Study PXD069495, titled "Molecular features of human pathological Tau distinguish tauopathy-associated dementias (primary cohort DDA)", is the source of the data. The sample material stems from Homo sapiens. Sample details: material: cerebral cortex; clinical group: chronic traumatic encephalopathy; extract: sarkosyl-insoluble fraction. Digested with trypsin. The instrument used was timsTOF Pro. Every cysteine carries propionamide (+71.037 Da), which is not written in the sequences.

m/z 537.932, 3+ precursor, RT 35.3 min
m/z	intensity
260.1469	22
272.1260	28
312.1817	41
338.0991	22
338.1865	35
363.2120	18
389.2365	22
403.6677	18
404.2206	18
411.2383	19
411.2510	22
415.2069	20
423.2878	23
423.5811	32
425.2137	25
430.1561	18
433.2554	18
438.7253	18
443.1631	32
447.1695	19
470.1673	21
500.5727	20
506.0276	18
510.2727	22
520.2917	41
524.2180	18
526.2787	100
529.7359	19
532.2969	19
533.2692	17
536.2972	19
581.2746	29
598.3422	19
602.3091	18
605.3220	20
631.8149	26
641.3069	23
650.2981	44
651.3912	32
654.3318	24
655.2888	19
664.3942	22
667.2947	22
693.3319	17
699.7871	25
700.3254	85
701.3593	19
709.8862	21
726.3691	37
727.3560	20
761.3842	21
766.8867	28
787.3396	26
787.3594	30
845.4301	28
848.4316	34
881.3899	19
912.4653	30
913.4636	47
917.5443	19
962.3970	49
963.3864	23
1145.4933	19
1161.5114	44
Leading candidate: LSLHSLCSCDVHR - firm, 99%
Mods: only the fixed ones | Chemical formula: C66H110N22O21S2 | Theoretical neutral mass: 1610.7657 Da | Intensity explained: 31% | From protein: Copine-6 (CPNE6, O95741) | Residues: 209-221 | Species: Homo sapiens | Stretches of unproven order: L1-H4, S5-L6, H12-R13
What each peak is:
260.1469	22	unknown
272.1260	28	unknown
312.1817	41	y2
338.0991	22	unknown
338.1865	35	internal-SLH
363.2120	18	unknown
389.2365	22	unknown
403.6677	18	unknown
404.2206	18	b7-18(2+)
411.2383	19	unknown
411.2510	22	y3
415.2069	20	unknown
423.2878	23	unknown
423.5811	32	unknown
425.2137	25	unknown
430.1561	18	unknown
433.2554	18	b4-18
438.7253	18	unknown
443.1631	32	unknown
447.1695	19	unknown
470.1673	21	unknown
500.5727	20	unknown
506.0276	18	unknown
510.2727	22	unknown
520.2917	41	b5-18
524.2180	18	unknown
526.2787	100	y4
529.7359	19	unknown
532.2969	19	unknown
533.2692	17	unknown
536.2972	19	unknown
581.2746	29	y9(2+)
598.3422	19	unknown
602.3091	18	unknown
605.3220	20	unknown
631.8149	26	unknown
641.3069	23	unknown
650.2981	44	unknown
651.3912	32	b6
654.3318	24	unknown
655.2888	19	unknown
664.3942	22	unknown
667.2947	22	unknown
693.3319	17	unknown
699.7871	25	unknown
700.3254	85	y5
701.3593	19	unknown
709.8862	21	unknown
726.3691	37	unknown
727.3560	20	unknown
761.3842	21	unknown
766.8867	28	unknown
787.3396	26	unknown
787.3594	30	y6
845.4301	28	unknown
848.4316	34	unknown
881.3899	19	unknown
912.4653	30	b8
913.4636	47	unknown
917.5443	19	unknown
962.3970	49	unknown
963.3864	23	unknown
1145.4933	19	unknown
1161.5114	44	y9